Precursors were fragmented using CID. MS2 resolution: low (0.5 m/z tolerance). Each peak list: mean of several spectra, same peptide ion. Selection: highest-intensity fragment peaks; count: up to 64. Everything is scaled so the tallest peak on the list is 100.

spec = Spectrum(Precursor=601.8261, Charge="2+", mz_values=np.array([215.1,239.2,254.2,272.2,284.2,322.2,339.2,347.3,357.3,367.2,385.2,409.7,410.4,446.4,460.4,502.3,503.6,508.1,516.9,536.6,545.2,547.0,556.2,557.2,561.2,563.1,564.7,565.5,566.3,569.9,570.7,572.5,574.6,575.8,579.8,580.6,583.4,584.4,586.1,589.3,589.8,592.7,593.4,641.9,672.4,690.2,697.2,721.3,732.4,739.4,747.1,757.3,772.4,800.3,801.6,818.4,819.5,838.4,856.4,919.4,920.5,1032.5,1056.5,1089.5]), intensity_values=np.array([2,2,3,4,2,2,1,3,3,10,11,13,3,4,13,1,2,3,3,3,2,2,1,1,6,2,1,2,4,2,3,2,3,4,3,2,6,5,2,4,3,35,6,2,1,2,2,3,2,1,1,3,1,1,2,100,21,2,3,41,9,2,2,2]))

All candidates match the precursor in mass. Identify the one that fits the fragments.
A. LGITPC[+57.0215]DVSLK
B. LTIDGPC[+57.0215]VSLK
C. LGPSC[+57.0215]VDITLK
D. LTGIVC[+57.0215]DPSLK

Answer: A
Match counts for b and y ions: 18 for A, 8 for B, 6 for C and 10 for D.

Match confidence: 99%
Peak labels:
* 347.3 = y3
* 446.4 = y4
* 561.2 = y5
* 721.3 = y6
* 818.4 = y7
* 409.7 = y7(2+)
* 919.4 = y8
* 460.4 = y8(2+)
* 516.9 = y9(2+)
* 1089.5 = y10
* 284.2 = b3
* 385.2 = b4
* 757.3 = b7
* 856.4 = b8
* 1056.5 = b10
* 367.2 = b4-H2O
* 357.3 = a4
* 592.7 = parent-H2O(2+)
* 819.5 = y7 isotope
* 920.5 = y8 isotope